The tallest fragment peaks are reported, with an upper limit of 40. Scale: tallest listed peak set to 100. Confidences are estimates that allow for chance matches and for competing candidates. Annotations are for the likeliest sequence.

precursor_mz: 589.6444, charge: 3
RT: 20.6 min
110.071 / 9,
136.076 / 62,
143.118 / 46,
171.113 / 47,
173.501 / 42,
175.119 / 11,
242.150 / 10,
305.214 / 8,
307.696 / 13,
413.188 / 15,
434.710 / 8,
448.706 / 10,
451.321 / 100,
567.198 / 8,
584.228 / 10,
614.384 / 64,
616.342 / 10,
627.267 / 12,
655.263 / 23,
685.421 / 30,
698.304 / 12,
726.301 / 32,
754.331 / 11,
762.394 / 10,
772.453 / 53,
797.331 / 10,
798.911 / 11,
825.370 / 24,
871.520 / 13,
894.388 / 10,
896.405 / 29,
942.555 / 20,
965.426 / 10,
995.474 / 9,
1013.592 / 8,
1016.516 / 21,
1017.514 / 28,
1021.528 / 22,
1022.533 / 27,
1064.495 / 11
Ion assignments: 451.321: y1, 614.384: y2, 307.696: y2++, 685.421: y3, 772.453: y4, 871.520: y5, 942.555: y6, 1013.592: y7, 798.911: y12++, 171.113: b2, 242.150: b3, 754.331: b7, 825.370: b8, 413.188: b8++, 896.405: b9, 448.706: b9++, 995.474: b10, 1064.495: b11-H2O, 143.118: a2, 110.071: H immonium, 136.076: Y immonium, 305.214: intact tag
Best hit: VAAQC(+57.02)SHAAVSAYK(+304.21) (prob. 99%)
Molecular formula: C70[13C]7H124N20[15N]2O23S | Calculated monoisotopic mass: 1765.9106 Da | Precursor error: +0.4 ppm | Intensity explained: 66% | Bond coverage: 9 of 13 | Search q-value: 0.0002 | Protein: Peptidyl-tRNA hydrolase 2, mitochondrial (Ptrh2, Q8R2Y8) | Protein's organism: Mus musculus

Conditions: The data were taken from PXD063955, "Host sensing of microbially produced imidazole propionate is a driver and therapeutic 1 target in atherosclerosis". The sample was prepared from Mus musculus. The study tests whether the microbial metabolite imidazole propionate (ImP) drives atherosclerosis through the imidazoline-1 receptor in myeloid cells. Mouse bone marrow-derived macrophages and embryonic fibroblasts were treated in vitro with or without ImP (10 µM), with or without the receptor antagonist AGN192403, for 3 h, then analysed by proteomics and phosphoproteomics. Digestion protease: trypsin. Measured on Orbitrap Fusion (HCD).